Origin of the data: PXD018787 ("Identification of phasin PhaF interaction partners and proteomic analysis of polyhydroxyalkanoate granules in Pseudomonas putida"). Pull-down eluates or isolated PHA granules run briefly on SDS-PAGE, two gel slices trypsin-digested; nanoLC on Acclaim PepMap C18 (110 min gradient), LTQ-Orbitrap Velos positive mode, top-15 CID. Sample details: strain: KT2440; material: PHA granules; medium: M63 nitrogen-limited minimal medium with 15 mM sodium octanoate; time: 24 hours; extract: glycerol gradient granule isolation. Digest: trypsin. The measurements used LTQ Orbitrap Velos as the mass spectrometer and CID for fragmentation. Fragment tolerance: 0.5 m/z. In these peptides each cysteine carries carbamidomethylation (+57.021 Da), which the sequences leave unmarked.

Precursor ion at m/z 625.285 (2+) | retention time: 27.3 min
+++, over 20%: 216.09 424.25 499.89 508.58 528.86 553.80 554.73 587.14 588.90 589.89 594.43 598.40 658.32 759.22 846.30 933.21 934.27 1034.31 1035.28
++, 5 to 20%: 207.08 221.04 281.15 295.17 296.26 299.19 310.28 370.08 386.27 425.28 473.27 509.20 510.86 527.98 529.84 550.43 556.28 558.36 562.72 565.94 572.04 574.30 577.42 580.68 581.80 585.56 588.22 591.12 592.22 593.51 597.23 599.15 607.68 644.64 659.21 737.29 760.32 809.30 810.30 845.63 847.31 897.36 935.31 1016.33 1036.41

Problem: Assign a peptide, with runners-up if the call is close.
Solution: NTTSSTAYNYK, secure

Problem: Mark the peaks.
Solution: y2 at 310.28, y3 at 424.25, y4 at 587.14, y5 at 658.32, y6 at 759.22, y7 at 846.30, y8 at 933.21, y9 at 1034.31, b2 at 216.09, y9-H2O at 1016.33, b3-H2O at 299.19, b8-NH3 at 809.30, y4 13C at 588.22, y5 13C at 659.21, b8-NH3 13C at 810.30, y7 13C at 847.31, y8 13C at 934.27, y9 13C at 1035.28